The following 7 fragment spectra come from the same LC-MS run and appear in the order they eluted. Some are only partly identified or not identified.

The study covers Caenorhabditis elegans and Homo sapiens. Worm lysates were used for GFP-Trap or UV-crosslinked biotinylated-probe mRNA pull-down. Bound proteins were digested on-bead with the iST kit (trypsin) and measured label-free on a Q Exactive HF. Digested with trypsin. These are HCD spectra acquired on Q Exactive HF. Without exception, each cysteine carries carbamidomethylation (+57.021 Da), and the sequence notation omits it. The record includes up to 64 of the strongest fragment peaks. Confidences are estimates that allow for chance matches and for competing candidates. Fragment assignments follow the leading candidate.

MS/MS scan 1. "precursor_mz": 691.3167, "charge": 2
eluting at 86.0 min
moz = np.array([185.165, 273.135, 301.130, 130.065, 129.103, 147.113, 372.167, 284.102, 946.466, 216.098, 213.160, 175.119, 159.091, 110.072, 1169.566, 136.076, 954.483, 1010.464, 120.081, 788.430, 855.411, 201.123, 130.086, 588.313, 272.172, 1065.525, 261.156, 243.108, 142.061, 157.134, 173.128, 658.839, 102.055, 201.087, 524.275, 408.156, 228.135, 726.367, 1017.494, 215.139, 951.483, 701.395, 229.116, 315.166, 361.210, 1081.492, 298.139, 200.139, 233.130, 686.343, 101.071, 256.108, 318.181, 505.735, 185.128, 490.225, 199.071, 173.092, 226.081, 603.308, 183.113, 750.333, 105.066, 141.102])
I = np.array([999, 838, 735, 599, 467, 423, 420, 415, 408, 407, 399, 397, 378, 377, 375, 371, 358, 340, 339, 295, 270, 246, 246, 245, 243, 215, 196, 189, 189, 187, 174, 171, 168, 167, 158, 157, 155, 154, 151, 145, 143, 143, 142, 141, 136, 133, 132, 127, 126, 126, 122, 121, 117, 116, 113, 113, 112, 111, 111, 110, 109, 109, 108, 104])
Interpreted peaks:
147.11  y1 +K
261.16  y2 +N
490.23  y4 +ND
603.31  y5 +L
1010.46  y8 +PYM(+15.99)
505.74  y8 2+
1081.49  y9 +A
301.13  b2 +NW
372.17  b3 +A
129.10  y1-H2O
130.09  y1-NH3
686.34  y6-CH4SO
946.47  y8-CH4SO
1017.49  y9-CH4SO
284.10  b2-NH3
273.14  a2
408.16  int PYM(+15.99)
136.08  Y immonium
159.09  W immonium
First choice: NWAPYM(+15.99)LNDNK [confident]
Neutral mass: 1380.619 Da
Residues the ladder does not order: N1-W2, P4-M6, N8-D9

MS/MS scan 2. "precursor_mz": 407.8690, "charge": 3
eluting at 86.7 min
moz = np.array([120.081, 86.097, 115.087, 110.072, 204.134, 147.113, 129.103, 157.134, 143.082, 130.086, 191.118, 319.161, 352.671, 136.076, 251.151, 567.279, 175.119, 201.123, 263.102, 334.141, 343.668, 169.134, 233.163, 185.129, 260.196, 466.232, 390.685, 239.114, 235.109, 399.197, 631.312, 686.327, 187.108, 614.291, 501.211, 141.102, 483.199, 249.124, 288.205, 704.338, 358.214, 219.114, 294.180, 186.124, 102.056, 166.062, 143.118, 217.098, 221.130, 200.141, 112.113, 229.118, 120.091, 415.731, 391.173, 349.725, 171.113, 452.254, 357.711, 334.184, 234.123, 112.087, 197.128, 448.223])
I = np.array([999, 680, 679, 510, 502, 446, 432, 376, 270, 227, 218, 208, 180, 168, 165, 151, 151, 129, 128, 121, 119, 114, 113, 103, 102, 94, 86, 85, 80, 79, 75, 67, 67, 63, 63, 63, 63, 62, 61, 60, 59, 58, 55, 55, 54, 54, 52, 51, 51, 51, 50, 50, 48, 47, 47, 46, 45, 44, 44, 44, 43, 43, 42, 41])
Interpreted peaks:
147.11  y1 +K
204.13  y2 +G
319.16  y3 +N(+0.98)
466.23  y4 +F
567.28  y5 +T
704.34  y6 +H
352.67  y6 2+
143.08  b2 +AA
129.10  y1-H2O
130.09  y1-NH3
186.12  y2-H2O
187.11  y2-NH3
448.22  y4-H2O
686.33  y6-H2O
343.67  y6-H2O 2+
115.09  a2
191.12  int AF-CO
201.12  int DL-CO
219.11  int AF
221.13  int TF-CO
229.12  int DL
235.11  int FD-CO
239.11  int HT
249.12  int TF
251.15  int LH
263.10  int FD
334.14  int AFD
501.21  int HTFN(+0.98)
86.10  L/I immonium
110.07  H immonium
120.08  F immonium
First choice: AAFDLHTFN(+0.98)GK [confident]
Neutral mass: 1220.585 Da
Residues the ladder does not order: F3-L5

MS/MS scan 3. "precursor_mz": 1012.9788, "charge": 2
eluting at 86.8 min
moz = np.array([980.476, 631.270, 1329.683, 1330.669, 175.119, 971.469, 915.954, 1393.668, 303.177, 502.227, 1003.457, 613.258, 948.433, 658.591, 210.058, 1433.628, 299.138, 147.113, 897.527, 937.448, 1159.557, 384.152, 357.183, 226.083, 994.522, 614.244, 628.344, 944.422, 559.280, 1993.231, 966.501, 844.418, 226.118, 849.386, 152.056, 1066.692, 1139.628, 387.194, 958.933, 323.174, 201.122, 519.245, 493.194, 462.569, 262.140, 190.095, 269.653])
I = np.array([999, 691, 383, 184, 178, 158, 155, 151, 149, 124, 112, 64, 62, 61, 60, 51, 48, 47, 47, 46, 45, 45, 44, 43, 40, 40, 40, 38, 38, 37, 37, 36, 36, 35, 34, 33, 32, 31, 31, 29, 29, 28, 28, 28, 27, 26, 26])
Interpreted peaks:
175.12  y1 +R
303.18  y2 +Q
1393.67  y11
387.19  b3 +ETR
631.27  b5 +ED
1003.46  b8 +PQF
502.23  b8 2+
628.34  y5-CH4SO
844.42  y7-CH4SO
1329.68  y11-CH4SO
613.26  b5-H2O
614.24  b5-NH3
980.48  precursor-CH4SO 2+
First choice: ETREDPQFISEM(+15.99)IEQR at M+1 [likely]
Neutral mass: 2023.943 Da (M+1 peak)

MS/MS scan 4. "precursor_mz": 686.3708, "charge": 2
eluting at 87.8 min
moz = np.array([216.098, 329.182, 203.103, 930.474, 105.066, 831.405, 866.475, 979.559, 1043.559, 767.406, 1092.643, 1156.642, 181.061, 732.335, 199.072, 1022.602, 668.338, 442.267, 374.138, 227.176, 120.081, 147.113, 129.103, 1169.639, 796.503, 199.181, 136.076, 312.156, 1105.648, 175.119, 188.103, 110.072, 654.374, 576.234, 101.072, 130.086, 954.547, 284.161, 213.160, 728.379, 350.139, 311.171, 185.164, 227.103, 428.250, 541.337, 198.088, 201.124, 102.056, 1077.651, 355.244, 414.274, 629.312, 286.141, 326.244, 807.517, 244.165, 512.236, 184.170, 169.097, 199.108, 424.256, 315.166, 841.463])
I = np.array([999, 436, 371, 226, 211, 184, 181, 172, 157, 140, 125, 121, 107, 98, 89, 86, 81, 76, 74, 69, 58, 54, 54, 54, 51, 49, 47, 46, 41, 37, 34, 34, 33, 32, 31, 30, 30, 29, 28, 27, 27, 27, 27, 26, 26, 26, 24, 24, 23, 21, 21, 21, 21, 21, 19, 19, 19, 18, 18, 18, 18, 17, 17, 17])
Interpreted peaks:
203.10  y2 +PS
350.14  y3 +M(+15.99)
576.23  y5 +PE
732.34  y6 +R
831.41  y7 +V
930.47  y8 +V
1043.56  y9 +L
1156.64  y10 +L
216.10  b2 +SQ
329.18  b3 +L
442.27  b4 +L
541.34  b5 +V
796.50  b7 +VR
1022.60  b9 +PE
1169.64  b10 +M(+15.99)
286.14  y3-CH4SO
512.24  y5-CH4SO
668.34  y6-CH4SO
767.41  y7-CH4SO
866.48  y8-CH4SO
979.56  y9-CH4SO
1092.64  y10-CH4SO
198.09  b2-H2O
199.07  b2-NH3
311.17  b3-H2O
312.16  b3-NH3
424.26  b4-H2O
188.10  a2
414.27  a4
654.37  precursor-CH4SO 2+
185.16  int LV-CO
199.11  int PE-CO
199.18  int LL-CO
213.16  int LV
227.10  int PE
227.18  int LL
326.24  int LLV
355.24  int VVR
374.14  int PEM(+15.99)
101.07  Q immonium
102.06  E immonium
First choice: SQLLVVRPEM(+15.99)PS [confident]
Neutral mass: 1370.727 Da
Residues the ladder does not order: S1-Q2, P8-E9, P11-S12

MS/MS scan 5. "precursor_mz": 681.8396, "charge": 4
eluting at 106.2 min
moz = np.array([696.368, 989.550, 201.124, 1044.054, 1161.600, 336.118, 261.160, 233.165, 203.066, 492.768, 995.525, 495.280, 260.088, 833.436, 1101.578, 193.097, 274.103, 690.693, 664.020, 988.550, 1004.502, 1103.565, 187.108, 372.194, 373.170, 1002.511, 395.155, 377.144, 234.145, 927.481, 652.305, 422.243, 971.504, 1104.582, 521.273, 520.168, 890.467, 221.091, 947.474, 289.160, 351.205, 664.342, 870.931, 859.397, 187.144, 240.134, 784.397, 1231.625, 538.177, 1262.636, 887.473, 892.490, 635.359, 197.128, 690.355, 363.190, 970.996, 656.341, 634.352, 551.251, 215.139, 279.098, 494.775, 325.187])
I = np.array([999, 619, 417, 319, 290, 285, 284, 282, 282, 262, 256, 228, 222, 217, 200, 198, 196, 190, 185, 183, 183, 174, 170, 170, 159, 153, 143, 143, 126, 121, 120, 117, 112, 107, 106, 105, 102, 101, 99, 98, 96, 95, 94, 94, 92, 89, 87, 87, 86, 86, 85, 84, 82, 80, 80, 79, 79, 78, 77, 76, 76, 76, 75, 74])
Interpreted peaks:
234.15  y2 +SK
890.47  y7
1004.50  y8 +N
1103.57  y9 +V
1231.63  y10 +Q
833.44  y14 2+
995.53  y17 2+ +PLN
664.02  y17 3+
1044.05  y18 2+ +P
696.37  y18 3+
203.07  b2 +SN(+0.98)
260.09  b3 +G
538.18  b5 +YD
664.34  y11-NH3 2+
520.17  b5-H2O
325.19  int PLN
336.12  int N(+0.98)GY
422.24  int PPLN
First choice: SN(+0.98)GYDVPPLNPHSIQVNEEREISK at M+1 [probable]
Neutral mass: 2723.329 Da (M+1 peak)
Residues the ladder does not order: S1-N2, Y4-D5, P8-N10, P11-I14, E18-I22, S23-K24

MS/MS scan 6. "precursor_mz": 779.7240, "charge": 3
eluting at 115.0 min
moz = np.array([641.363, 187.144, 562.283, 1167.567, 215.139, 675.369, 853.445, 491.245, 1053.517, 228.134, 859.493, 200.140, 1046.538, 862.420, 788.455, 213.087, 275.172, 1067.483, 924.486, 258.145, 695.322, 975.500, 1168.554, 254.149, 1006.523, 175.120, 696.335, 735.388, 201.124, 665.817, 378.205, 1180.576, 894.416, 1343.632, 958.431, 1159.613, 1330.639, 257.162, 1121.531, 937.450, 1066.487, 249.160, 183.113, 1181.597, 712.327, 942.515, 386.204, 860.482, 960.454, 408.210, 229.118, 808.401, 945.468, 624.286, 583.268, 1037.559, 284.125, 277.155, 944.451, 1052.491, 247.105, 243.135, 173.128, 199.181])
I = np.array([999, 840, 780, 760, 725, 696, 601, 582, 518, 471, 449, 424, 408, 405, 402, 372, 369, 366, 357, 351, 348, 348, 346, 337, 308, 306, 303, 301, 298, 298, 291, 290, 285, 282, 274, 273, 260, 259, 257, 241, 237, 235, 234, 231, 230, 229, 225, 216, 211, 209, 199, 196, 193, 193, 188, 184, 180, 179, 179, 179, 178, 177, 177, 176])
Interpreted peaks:
275.17  y2 +QK
491.25  y4 +SE
562.28  y5 +A
675.37  y6 +L
788.46  y7 +L
859.49  y8 +A
1006.52  y9 +M(+15.99)
641.36  b5
853.45  b7 +PD
924.49  b8 +A
1053.52  b9 +E
1167.57  b10 +N
1330.64  b11 +Y
665.82  b11 2+
257.16  y2-H2O
258.15  y2-NH3
386.20  y3-H2O
960.45  y17-H2O 2+
284.13  int PDA
First choice: IRELEPDAENYM(+15.99)ALLASEQK at M+1 [confident]
Neutral mass: 2336.150 Da (M+1 peak)
Residues the ladder does not order: I1-E5, P6-D7, S17-E18, Q19-K20

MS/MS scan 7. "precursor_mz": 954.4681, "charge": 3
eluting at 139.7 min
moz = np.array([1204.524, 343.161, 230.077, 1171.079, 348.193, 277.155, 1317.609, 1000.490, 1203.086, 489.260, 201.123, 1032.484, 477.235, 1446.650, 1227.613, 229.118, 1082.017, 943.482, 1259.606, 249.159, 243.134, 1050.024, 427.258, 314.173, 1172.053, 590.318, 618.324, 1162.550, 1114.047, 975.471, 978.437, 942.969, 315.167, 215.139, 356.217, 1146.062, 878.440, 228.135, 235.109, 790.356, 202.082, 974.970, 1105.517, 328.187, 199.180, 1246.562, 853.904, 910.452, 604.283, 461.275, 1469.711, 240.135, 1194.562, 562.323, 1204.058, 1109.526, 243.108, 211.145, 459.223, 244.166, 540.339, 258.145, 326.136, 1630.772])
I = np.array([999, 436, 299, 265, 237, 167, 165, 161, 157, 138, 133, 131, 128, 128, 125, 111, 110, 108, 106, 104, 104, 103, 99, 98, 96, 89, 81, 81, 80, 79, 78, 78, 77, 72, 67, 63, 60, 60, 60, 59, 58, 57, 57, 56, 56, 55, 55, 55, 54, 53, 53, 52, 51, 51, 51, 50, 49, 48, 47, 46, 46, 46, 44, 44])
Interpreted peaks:
618.32  y5
853.90  y14 2+
910.45  y15 2+ +L
974.97  y16 2+ +E
1032.48  y17 2+ +D
1082.02  y18 2+ +V
1146.06  y19 2+ +Q
1203.09  y20 2+ +N
1259.61  y21 2+ +I
230.08  b2 +ND
343.16  b3 +L
942.97  y16-CH4SO 2+
1000.49  y17-CH4SO 2+
1050.02  y18-CH4SO 2+
1114.05  y19-CH4SO 2+
1171.08  y20-CH4SO 2+
1194.56  y20-NH3 2+
1227.61  y21-CH4SO 2+
326.14  b3-NH3
202.08  a2
315.17  a3
975.47  y16 2+ 13C
First choice: NDLINQVDELNSENM(+15.99)ILRDENLSR at M+1 [probable]
Neutral mass: 2860.382 Da (M+1 peak)
Residues the ladder does not order: N1-D2, N11-D19, E20-R24